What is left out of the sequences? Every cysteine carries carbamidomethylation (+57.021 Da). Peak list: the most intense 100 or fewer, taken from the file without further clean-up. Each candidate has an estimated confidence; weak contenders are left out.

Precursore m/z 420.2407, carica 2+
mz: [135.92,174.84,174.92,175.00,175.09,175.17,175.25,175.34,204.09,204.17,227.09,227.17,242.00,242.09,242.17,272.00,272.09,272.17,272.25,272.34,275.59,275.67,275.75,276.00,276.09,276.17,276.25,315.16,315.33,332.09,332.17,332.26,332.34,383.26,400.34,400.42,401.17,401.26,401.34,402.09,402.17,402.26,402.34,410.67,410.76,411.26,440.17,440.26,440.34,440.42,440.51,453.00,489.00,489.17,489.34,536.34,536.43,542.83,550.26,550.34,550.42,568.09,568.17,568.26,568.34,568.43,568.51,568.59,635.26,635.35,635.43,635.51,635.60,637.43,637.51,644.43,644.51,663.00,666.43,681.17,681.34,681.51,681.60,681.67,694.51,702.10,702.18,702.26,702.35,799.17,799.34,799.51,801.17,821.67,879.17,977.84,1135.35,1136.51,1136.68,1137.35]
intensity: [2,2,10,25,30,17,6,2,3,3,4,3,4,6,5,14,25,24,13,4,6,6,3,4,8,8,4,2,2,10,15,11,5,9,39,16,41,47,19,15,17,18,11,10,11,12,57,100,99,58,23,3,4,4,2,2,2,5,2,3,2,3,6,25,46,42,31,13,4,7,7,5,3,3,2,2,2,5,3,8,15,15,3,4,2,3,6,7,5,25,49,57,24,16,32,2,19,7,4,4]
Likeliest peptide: TGIQPAPR
Chance of being right: 0.95
Chemical formula: C36H62N12O11 | Precursor mass error: +0.9 ppm | Explained intensity: 19% | Bond coverage: 4 of 7 | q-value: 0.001 | Neutral mass: 838.467 Da | Termini: one end was not made by the enzyme | Order not shown by the fragments: T1-G2, P5-P7
Peak annotations: y1 (175.09) | y2 or b3 (272.00) | b4-NH3 (383.26) | b4 (400.34) | precursor-H2O²⁺ (411.26) | y4 (440.26) | y5 (568.34) | a7 (637.43) | y6 (681.51)

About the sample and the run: Species listed for the study: Mycoplasmoides genitalium G37 and Mycoplasma mycoides subsp. capri str. GM12. Sample conditions: strain: JCVI-Syn3A; material: membrane-enriched cell fraction; genotype: synthetic minimal genome; medium: SP4 medium with 3 mg/mL maltose; time: stationary phase; extract: trypsin/Lys-C digest, C18 cleanup. The protein sample was treated with trypsin for digestion. Measurements were performed with LTQ Orbitrap Velos Pro as the instrument. Low-resolution MS/MS; allow 0.5 m/z on fragment masses.